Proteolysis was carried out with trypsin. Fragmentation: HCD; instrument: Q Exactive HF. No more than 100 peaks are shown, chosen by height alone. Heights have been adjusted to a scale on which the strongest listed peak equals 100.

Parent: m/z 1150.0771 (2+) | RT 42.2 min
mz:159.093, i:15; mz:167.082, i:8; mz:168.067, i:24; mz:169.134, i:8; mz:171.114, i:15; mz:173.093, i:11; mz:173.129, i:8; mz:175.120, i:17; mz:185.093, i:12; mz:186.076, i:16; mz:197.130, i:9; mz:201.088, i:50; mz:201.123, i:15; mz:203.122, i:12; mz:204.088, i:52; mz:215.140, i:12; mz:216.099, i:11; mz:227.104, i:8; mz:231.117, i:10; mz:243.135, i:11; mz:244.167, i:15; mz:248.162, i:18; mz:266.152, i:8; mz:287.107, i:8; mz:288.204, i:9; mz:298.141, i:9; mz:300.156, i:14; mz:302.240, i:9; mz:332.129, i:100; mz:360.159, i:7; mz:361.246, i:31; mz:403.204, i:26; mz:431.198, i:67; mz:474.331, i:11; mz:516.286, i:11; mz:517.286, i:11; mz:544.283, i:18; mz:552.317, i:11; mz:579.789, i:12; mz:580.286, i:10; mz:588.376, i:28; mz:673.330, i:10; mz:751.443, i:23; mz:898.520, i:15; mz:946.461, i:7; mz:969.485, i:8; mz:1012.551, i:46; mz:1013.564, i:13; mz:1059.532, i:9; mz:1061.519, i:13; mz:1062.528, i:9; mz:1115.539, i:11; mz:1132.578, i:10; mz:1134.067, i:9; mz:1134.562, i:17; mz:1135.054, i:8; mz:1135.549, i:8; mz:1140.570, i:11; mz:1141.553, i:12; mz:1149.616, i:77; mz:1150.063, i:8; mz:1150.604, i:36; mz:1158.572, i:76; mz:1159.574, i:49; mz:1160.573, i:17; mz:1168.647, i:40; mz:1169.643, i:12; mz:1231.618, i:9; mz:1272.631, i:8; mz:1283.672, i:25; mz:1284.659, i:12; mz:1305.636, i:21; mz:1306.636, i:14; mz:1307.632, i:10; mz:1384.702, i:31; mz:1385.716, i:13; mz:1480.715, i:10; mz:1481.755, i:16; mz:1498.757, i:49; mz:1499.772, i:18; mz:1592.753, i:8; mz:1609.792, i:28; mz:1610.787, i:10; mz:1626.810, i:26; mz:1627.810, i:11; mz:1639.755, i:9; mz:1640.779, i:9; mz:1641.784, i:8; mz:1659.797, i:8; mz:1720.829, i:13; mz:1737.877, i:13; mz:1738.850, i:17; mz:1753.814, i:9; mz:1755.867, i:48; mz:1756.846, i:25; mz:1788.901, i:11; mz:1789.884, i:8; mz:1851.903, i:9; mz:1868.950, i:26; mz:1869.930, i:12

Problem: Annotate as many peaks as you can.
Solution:
| m/z | ion |
|---|---|
| 173.09 | a2 |
| 197.13 | internal LT-H2O |
| 201.09 | b2 |
| 203.12 | internal MV-CO |
| 215.14 | internal LT |
| 216.10 | internal NT |
| 231.12 | internal MV |
| 243.14 | internal IE |
| 248.16 | y2 |
| 332.13 | b3 |
| 360.16 | internal EMV |
| 361.25 | y3 |
| 403.20 | a4 |
| 431.20 | b4 |
| 474.33 | y4 |
| 516.29 | a5 |
| 544.28 | b5 |
| 588.38 | y5 |
| 673.33 | b6 |
| 751.44 | y6 |
| 1012.55 | y8 |
| 1013.56 | y8 iso1 |
| 1141.55 | prec-NH3++ |
| 1168.65 | y10 |
| 1169.64 | y10 iso1 |
| 1283.67 | y11 |
| 1498.76 | y13 |
| 1499.77 | y13 iso1 |
| 1609.79 | y14-NH3 |
| 1610.79 | y14-NH3 iso1 |
| 1626.81 | y14 |
| 1627.81 | y14 iso1 |
| 1738.85 | y15-NH3 |
| 1755.87 | y15 |
| 1868.95 | y16 |

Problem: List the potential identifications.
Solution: AEMVIEQNTDGVNFYNILTK (99%)

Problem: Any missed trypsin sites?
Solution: The peptide contains none.

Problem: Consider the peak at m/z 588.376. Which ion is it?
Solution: You are looking at y5 at m/z 588.376, which corresponds to the last 5 residues (NILTK), charge 1+.